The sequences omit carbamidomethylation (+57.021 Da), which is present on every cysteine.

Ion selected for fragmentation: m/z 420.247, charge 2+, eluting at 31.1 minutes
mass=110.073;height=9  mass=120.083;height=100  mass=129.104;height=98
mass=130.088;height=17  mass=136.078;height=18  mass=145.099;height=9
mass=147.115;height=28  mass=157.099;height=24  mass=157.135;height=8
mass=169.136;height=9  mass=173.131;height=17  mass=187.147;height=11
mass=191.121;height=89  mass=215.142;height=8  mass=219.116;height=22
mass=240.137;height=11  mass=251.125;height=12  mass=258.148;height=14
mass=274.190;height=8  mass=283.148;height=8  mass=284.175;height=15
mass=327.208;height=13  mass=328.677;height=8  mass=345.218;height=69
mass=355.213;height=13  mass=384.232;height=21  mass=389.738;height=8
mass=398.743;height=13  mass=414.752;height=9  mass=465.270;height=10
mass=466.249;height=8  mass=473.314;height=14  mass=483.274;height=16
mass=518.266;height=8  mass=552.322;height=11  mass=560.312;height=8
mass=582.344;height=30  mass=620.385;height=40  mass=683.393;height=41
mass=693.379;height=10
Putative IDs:
- (+43.01)-LTVQAHK	fairly high
PTMs: carbamylation on the N-terminus | Chemical formula: C36H62N12O11 | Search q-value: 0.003 | Source protein: Large ribosomal subunit protein uL15 (rplO, A0A1D2LJQ8) | Residues: 121-127 | Organism: Brochothrix thermosphacta
Explained peaks:
  129.104 a1
  683.393 y6
  582.344 y5
  147.115 y1
  157.099 b1
  130.088 y1-NH3
  483.274 y4
  284.175 y2
  258.148 b2
  355.213 y3
  240.137 b2-H2O
  693.379 b6
  110.073 immonium H
  466.249 y4-NH3

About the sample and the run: Sample conditions: material: bacterial cells; medium: meat simulation medium; time: exponential growth phase. Digest: trypsin. The fragmentation method was HCD, and the measurements were made on Q Exactive HF-X.